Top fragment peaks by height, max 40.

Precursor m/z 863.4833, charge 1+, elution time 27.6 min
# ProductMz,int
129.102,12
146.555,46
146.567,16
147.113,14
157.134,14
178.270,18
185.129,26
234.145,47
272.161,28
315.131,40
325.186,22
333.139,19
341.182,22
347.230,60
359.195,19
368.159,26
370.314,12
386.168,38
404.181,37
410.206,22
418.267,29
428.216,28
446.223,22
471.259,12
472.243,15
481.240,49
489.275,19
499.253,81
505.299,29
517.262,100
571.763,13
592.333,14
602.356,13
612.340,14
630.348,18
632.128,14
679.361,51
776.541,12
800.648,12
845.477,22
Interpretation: AISSSAISK 0.99
Modifications: none
Formula: C36H66N10O14
Monoisotopic mass: 862.4760 Da
Precursor mass error: +0.0 ppm
Intensity explained: 62%
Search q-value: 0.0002
Organism: Homo sapiens
Residues whose order the peaks leave open: A1-I2
Explained peaks: 129.102 (y(1)-H2O); 147.113 (y(1)); 157.134 (a(2)); 185.129 (b(2)); 234.145 (y(2)); 272.161 (b(3)); 333.139 (SSSA internal); 341.182 (b(4)-H2O); 347.230 (y(3)); 359.195 (b(4)); 418.267 (y(4)); 428.216 (b(5)-H2O); 446.223 (b(5)); 499.253 (b(6)-H2O); 505.299 (y(5)); 517.262 (b(6)); 592.333 (y(6)); 602.356 (a(7)); 612.340 (b(7)-H2O); 630.348 (b(7)); 679.361 (y(7)); 845.477 (prec-H2O)

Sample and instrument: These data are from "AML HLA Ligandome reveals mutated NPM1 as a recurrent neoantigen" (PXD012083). The specimen is from Homo sapiens. The study profiles HLA class I and class II (HLA-DR) ligandomes of primary acute myeloid leukemia tumor samples and two AML cell lines to look for endogenous neoantigens from recurrent shared mutations such as NPM1. Thirteen patient PBMC samples were each measured three times with complementary acquisition methods on an Orbitrap Elite, and the cell lines were measured on a Fusion Lumos. Sample details: clinical group: acute myeloid leukemia; extract: HLA-bound peptides (immunoprecipitation). The peptides went into the measurement without being digested by a protease. Fragmentation used: HCD.